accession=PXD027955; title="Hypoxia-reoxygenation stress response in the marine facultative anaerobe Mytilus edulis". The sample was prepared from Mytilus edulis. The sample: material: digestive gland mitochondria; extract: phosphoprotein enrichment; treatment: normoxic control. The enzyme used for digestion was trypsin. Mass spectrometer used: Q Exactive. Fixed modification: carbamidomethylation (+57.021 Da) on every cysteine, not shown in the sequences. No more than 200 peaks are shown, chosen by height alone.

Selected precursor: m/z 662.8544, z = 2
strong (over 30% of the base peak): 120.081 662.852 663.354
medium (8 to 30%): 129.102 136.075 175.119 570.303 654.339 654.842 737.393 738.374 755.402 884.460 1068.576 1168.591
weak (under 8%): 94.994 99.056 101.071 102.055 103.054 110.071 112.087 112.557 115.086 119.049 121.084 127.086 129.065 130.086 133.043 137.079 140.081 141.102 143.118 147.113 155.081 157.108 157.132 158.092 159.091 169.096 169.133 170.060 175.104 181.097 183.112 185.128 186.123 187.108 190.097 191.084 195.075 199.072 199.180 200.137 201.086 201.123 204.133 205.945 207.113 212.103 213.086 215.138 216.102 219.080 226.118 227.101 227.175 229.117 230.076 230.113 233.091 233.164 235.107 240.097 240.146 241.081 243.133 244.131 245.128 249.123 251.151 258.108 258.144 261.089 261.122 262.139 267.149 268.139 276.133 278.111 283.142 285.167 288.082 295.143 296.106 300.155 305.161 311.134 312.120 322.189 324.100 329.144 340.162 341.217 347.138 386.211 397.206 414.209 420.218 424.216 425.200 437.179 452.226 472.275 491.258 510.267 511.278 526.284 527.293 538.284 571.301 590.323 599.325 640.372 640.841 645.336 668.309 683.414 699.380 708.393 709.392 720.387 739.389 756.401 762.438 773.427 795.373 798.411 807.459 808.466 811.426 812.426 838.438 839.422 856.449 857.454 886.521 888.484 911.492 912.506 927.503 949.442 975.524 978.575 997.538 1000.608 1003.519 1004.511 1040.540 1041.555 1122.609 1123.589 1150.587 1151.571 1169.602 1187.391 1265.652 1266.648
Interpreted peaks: 175.119 y(1); 322.189 y(2); 570.303 y(4); 798.411 y(6); 911.492 y(7); 1040.540 y(8); 1168.591 y(9); 285.167 b(2); 414.209 b(3); 527.293 b(4); 640.372 b(5); 755.402 b(6); 856.449 b(7); 1003.519 b(8); 1150.587 b(9); 157.108 y(1)-H2O; 158.092 y(1)-NH3; 305.161 y(2)-NH3; 452.226 y(3)-NH3; 668.309 y(5)-NH3; 1151.571 y(9)-NH3; 268.139 b(2)-NH3; 510.267 b(4)-NH3; 737.393 b(6)-H2O; 738.374 b(6)-NH3; 838.438 b(7)-H2O; 839.422 b(7)-NH3; 420.218 b(7)-NH3++; 386.211 a(3); 975.524 a(8); 654.339 prec-NH3++; 662.852 prec++; 199.180 internal-LL-CO; 201.123 internal-LD-CO; 215.138 internal-EL-CO; 227.175 internal-LL; 229.117 internal-LD; 243.133 internal-EL; 249.123 internal-TF; 267.149 internal-FF-CO; 295.143 internal-FF; 101.071 imm. Q; 102.055 imm. E; 112.087 imm. R-NH3; 120.081 imm. F; 121.084 imm. F isotope; 571.301 y(4) isotope; 654.842 prec-NH3++ isotope; 663.354 prec++ isotope; 756.401 b(6) isotope; 857.454 b(7) isotope; 1169.602 y(9) isotope
Matches:
- RQELLDTFFR | 0.99
Modified residues: none
Molecular formula: C60H93N17O17
Theoretical neutral mass: 1323.6935 Da
Explained intensity: 61%
Bond coverage: 9 of 9
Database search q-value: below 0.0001
Source protein: NAD(P)H oxidase (H2O2-forming) (MEDL_7909, A0A8S3QDP3)
Location: 813-822
Precursor neutral mass: 1323.694 Da
Looks chimeric with: QEAIFFVAGTSR (2+), giving 258.108 b(2); 329.144 b(3); 491.258 y(5); 590.323 y(6); 884.460 y(8); 997.538 y(9); 1068.576 y(10)